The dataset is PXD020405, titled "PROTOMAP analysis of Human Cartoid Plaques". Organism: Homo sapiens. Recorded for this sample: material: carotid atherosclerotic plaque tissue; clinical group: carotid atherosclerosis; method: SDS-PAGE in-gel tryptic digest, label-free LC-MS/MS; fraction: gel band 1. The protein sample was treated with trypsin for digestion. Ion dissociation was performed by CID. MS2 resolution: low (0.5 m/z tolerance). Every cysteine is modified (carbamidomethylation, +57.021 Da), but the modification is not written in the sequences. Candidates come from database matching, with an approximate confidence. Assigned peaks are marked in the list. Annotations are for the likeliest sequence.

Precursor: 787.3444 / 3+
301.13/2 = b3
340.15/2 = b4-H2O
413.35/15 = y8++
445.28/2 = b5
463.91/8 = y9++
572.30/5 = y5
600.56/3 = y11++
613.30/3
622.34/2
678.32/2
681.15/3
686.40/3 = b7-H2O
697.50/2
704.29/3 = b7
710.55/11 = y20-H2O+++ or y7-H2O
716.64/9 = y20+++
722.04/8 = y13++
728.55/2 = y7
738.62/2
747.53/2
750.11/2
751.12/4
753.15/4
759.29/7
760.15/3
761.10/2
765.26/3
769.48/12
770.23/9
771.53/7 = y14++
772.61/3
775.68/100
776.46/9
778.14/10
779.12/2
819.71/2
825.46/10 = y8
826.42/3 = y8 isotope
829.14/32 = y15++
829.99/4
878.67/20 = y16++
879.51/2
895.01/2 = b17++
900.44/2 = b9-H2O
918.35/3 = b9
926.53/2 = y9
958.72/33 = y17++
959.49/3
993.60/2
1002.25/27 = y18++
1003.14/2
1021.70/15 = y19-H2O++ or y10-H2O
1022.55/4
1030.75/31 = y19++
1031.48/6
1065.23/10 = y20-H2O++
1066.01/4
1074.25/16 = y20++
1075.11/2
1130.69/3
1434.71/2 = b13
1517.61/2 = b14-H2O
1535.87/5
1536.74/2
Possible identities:
* (fo)-GQSGSCVDVNECLTPGVCAHGK [fairly high]
Formula: C93H150N30O36S3
Monoisotopic mass: 2358.9991 Da
Explained intensity: 56%
Bond coverage: 13 of 21
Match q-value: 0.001
Protein match: Latent-transforming growth factor beta-binding protein 2 (LTBP2, Q14767)
Position in protein: 1003-1024
Measured neutral mass: 2359.011 Da
Order not fixed by the main ion series: G1-Q2, N10-E11, C12-L13, G16-V17, C18-K22